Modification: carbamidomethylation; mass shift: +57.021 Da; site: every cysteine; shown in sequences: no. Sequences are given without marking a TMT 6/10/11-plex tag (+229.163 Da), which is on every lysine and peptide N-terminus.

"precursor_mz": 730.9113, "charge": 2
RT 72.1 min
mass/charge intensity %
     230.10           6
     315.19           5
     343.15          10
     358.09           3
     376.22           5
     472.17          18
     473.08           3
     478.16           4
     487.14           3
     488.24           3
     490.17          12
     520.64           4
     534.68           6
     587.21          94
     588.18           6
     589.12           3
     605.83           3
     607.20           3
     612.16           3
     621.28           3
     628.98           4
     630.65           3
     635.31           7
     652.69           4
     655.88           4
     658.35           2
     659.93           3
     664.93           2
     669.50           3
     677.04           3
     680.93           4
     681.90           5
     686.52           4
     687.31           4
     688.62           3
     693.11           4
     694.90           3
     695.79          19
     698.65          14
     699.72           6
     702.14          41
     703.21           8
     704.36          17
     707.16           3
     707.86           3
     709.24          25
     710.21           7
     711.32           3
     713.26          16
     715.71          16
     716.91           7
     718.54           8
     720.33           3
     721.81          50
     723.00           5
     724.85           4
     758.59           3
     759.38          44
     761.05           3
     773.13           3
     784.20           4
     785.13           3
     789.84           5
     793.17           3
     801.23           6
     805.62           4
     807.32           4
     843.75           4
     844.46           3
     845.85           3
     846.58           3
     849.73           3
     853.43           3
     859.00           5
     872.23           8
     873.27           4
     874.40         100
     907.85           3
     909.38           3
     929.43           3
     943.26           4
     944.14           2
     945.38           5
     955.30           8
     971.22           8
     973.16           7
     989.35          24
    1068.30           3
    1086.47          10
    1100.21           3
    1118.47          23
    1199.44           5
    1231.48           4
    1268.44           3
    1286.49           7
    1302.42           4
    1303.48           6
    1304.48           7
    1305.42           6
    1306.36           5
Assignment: IEN(deam)DVATILSR (confident)
Chemical formula: C60[13C]4H110N15[15N]O22 | Precursor mass error: -0.3 ppm | Intensity explained: 54% | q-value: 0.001
Ions assigned:
a_1: 315.19
b_1: 343.15
y_3-NH3: 358.09
b_2: 472.17
b_2+i: 473.08
y_4: 488.24
b_3: 587.21
b_3+i: 588.18
b_4: 702.14
b_4+i: 703.21
parent-H2O^2: 721.81
y_7: 759.38
b_5-NH3: 784.20
b_5: 801.23
b_6: 872.23
b_6+i: 873.27
y_8: 874.40
a_7: 945.38
b_7-H2O: 955.30
y_9: 989.35
b_8: 1086.47
y_10: 1118.47

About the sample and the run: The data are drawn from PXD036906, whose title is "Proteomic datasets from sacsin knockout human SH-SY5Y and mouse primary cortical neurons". Material from Mus musculus was analysed. Digested with trypsin. The fragmentation method was CID. Fragment m/z values are accurate only to about 0.5.